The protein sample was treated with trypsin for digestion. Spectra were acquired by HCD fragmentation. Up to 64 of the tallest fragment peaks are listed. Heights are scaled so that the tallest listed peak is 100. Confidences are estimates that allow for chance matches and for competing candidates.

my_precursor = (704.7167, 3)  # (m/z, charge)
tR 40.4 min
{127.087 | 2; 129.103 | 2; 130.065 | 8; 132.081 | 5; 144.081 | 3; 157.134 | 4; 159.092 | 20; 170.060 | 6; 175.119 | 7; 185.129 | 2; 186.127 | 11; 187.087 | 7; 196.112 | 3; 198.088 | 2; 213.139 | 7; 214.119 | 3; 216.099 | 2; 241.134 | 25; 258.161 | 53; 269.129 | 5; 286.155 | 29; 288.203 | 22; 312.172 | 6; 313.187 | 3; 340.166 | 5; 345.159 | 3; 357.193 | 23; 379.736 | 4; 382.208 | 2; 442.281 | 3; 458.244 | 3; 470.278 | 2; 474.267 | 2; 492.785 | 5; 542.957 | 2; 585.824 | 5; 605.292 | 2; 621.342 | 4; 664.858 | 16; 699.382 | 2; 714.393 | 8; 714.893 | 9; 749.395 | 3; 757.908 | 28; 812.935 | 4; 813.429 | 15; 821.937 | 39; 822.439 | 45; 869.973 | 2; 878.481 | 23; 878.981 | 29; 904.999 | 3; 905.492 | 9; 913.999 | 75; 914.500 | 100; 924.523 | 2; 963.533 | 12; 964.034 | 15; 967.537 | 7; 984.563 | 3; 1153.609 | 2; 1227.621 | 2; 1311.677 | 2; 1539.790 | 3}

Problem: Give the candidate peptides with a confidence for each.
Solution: WVAIQSVSAWPEKRGEIR, probability 99%

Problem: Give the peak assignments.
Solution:
157.134 → int(AI-CO)
159.092 → W immonium
175.119 → y1
185.129 → int(AI)
198.088 → int(QS-H2O)
216.099 → int(QS)
258.161 → a2
286.155 → b2
288.203 → y2
313.187 → int(AIQ)
345.159 → int(SAW)
357.193 → b3
379.736 → y6++
442.281 → a4
470.278 → b4
474.267 → y4
492.785 → y8++
585.824 → y9++
621.342 → y10++
664.858 → y11++
714.393 → y12++
714.893 → y12++ iso1
749.395 → y13-NH3++
757.908 → y13++
812.935 → y14-H2O++
813.429 → y14-NH3++
821.937 → y14++
822.439 → y14++ iso1
869.973 → y15-NH3++
878.481 → y15++
878.981 → y15++ iso1
904.999 → y16-H2O++
905.492 → y16-NH3++
913.999 → y16++
914.500 → y16++ iso1
963.533 → y17++
964.034 → y17++ iso1
967.537 → y8-NH3
984.563 → y8
1153.609 → y9-NH3
1311.677 → y11-NH3

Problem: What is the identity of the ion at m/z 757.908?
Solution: The peak at m/z 757.908 is assigned to y13++, which represents the last 13 residues (SVSAWPEKRGEIR), charge 2+.

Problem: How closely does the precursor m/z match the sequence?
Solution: The m/z should be 704.7165 in theory, so the error is +0.3 ppm.

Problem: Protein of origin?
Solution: Cytosolic non-specific dipeptidase (CNDP2, Q96KP4), residues 25 to 42.

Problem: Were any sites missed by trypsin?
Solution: The sequence shows 2: after K13 and R14.